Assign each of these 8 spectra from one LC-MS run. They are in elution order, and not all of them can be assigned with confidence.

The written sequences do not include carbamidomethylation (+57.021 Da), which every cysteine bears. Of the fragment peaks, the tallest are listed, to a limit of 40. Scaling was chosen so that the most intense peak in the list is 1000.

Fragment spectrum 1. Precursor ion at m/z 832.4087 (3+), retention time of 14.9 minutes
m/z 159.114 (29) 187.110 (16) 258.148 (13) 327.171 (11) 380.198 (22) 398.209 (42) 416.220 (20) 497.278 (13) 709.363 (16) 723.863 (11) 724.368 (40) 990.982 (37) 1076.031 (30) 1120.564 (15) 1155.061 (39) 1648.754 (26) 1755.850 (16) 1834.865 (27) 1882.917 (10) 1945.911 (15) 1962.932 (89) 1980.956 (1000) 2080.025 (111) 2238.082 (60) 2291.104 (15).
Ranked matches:
* SVASAVPQQQQQQHHQQHDSVK (confidence 90%)
Modifications: none | Precursor neutral mass: 2494.204 Da
Labelled peaks:
159.114	a2
187.110	b2
258.148	b3
327.171	b4-18
398.209	b5-18
416.220	b5
497.278	b6-18
990.982	y16^2
1076.031	y18^2
1155.061	y20^2
1755.850	y14
1962.932	y16-18
1980.956	y16
2080.025	y17
2238.082	y19
2291.104	y20-18

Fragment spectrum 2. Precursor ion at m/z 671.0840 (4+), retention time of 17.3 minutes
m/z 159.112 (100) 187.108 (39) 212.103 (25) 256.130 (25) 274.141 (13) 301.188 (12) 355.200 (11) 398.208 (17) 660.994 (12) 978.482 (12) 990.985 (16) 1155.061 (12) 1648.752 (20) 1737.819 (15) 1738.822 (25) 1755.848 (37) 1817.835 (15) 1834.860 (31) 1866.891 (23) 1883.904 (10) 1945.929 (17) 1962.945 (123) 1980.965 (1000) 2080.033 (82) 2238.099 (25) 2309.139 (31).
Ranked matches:
* SVSVASAVPQQQQQQHHQQHDSVK (confidence 90%)
Modifications: none | Precursor neutral mass: 2680.307 Da
Labelled peaks:
159.112	a2
187.108	b2
256.130	b3-18
274.141	b3
355.200	b4-18
660.994	y16^3
978.482	y8
990.985	y16^2
1155.061	y20^2
1737.819	y14-18
1738.822	y14-17
1755.848	y14
1866.891	y15-17
1883.904	y15
1962.945	y16-18
1980.965	y16
2080.033	y17
2238.099	y19
2309.139	y20

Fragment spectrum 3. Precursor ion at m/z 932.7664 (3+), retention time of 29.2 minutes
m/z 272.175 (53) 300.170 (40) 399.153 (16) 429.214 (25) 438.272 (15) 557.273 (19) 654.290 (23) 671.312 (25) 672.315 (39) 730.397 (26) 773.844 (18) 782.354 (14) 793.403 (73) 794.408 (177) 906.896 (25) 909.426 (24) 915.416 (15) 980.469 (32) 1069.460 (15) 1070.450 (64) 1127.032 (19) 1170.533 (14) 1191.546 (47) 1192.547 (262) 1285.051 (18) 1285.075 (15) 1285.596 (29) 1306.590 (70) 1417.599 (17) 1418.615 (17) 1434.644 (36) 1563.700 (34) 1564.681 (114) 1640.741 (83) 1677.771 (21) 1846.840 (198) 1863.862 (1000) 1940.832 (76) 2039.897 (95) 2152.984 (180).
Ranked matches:
* VQDNSVLVEGN[Deamidated]HEEREDDHGFITR (confidence 55%)
* VQDN[Deamidated]SVLVEGNHEEREDDHGFITR (confidence 15%)
* another sequence or form (confidence 30%)
The doubt is over which residue is modified.
Precursor neutral mass: 2795.277 Da
Labelled peaks under the best match:
730.397	y6
906.896	y15^2
1127.032	y19^2
1170.533	y20^2
1285.075	y22^2
1640.741	y13

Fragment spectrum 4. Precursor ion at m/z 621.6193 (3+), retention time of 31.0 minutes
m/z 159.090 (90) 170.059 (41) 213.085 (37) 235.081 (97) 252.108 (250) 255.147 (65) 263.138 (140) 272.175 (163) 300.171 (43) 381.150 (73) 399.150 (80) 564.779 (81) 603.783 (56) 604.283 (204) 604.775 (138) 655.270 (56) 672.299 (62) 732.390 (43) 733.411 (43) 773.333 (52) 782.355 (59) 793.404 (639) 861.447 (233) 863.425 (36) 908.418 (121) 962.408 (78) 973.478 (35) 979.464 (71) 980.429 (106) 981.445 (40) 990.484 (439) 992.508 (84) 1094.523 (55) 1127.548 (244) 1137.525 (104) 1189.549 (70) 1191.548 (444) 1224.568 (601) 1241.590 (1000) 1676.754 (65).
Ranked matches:
* WLEQN[Deamidated]PDADPEEYKK (confidence 60%)
* WLEQ[Deamidated]NPDADPEEYKK (confidence 25%)
* another sequence or form (confidence 15%)
The doubt is over which residue is modified.
Precursor neutral mass: 1861.836 Da
Labelled peaks under the best match:
159.090	imm W
272.175	a2
300.171	b2
399.150	N[Deamidated]PDA internal
655.270	b5-17
672.299	b5
773.333	y13-18^2
782.355	y13^2
793.404	y6
908.418	y7
979.464	y8
1191.548	y10
1676.754	y14

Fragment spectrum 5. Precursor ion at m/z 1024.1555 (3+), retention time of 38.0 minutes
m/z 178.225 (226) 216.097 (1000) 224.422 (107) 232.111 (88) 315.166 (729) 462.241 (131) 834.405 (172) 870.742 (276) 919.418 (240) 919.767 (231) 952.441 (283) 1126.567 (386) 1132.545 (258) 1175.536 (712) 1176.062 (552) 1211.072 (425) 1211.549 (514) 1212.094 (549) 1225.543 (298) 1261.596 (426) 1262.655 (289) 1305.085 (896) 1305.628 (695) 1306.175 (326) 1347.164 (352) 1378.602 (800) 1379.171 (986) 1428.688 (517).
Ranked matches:
* SQVFSTASDN[Deamidated]QHTVTIQVYEGERPM[Oxidation]TK (confidence 40%)
* SQVFSTASDNQHTVTIQ[Deamidated]VYEGERPM[Oxidation]TK (confidence 25%)
* SQVFSTASDNQ[Deamidated]HTVTIQVYEGERPM[Oxidation]TK (confidence 20%)
* another sequence or form (confidence 15%)
The doubt is over which residue is modified.
Precursor neutral mass: 3069.445 Da
Labelled peaks under the best match:
216.097	b2
315.166	b3
462.241	b4
834.405	y7
1175.536	y20^2
1211.072	y21^2
1261.596	y22^2
1305.085	y23^2

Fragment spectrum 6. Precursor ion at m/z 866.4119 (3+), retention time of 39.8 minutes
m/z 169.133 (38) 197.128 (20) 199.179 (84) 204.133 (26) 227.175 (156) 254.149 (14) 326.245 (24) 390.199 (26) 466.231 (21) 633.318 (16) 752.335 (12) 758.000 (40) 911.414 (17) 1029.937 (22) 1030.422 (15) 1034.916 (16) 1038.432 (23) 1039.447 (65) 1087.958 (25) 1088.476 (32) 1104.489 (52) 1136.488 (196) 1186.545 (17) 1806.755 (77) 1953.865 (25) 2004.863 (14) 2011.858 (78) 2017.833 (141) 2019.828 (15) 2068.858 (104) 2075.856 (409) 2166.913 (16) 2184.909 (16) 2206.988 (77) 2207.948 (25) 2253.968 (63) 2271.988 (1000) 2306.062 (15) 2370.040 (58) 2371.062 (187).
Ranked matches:
* LIVPVGPDGGSQYM[Oxidation]QQYDKDAN[Deamidated]GK (confidence 85%)
* another sequence or form (confidence 15%)
Modifications: oxidation on M14 and deamidation on N22 | Precursor neutral mass: 2596.214 Da
Labelled peaks:
169.133	VP-28 internal
197.128	VP internal
199.179	a2
204.133	y2
227.175	b2
254.149	PVG internal
326.245	b3
390.199	y4
466.231	PVGPD internal
633.318	y6
758.000	y21^3
911.414	y8
1029.937	y19-17^2
1038.432	y19^2
1087.958	y20^2
1104.489	y21-64^2
1136.488	y21^2
1806.755	y16
2011.858	y19-64
2075.856	y19
2253.968	y21-18
2271.988	y21
2371.062	y22

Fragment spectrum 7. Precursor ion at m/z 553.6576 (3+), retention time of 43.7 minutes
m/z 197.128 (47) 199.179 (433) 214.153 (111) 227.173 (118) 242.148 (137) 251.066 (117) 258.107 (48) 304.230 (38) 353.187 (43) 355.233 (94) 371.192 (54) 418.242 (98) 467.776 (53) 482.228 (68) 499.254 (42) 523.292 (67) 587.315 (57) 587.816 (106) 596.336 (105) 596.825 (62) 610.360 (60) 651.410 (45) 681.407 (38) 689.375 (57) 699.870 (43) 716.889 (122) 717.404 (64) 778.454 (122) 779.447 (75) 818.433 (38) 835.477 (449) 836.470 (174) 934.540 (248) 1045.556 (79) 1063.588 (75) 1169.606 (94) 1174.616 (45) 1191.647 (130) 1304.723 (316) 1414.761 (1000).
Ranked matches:
* IIQIQQ[Deamidated]VGPAHLNVK (confidence 95%)
Modifications: deamidation on Q6 | Precursor neutral mass: 1657.951 Da
Labelled peaks:
199.179	a2
214.153	IQ-28 internal
227.173	b2
242.148	IQ internal
258.107	QQ[Deamidated] internal
355.233	b3
371.192	IQQ[Deamidated] internal
418.242	y8^2
467.776	y9^2
499.254	QIQQ[Deamidated] internal
587.816	y11-17^2
596.336	y11^2
610.360	y5
681.407	y6
716.889	y13^2
778.454	y7
835.477	y8
934.540	y9
1063.588	y10
1174.616	y11-17
1191.647	y11
1304.723	y12

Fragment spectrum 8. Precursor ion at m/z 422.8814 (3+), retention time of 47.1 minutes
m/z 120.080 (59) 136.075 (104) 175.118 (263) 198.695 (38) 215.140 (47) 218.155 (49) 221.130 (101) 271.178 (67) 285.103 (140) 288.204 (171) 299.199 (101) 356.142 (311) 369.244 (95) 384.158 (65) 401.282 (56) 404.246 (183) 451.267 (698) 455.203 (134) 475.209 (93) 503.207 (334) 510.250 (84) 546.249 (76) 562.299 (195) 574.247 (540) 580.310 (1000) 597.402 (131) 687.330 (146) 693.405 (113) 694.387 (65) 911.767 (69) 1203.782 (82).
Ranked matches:
* M[Oxidation]HAFALEYLR (confidence 99%)
Modifications: oxidation on M1 | Precursor neutral mass: 1265.622 Da
Labelled peaks:
120.080	imm F
136.075	imm Y
175.118	y1
271.178	y2-17
285.103	b2
288.204	y2
356.142	b3
451.267	y3
503.207	b4
510.250	b5-64
546.249	a5
562.299	y4-18
574.247	b5
580.310	y4
687.330	b6

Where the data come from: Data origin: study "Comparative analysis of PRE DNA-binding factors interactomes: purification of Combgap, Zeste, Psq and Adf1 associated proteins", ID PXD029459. Sample organism: Drosophila melanogaster. Affinity purification coupled to mass spectrometry was used to identify proteins associated with four Polycomb Response Element DNA-binding factors (Combgap, Psq, Zeste and Adf1) in Drosophila. Nuclear extracts from S2 cells were immunoprecipitated with polyclonal antibodies against each factor or with non-immune rabbit IgG as a control, each in triplicate. Digested with trypsin. The measurements were made on Orbitrap Fusion Lumos.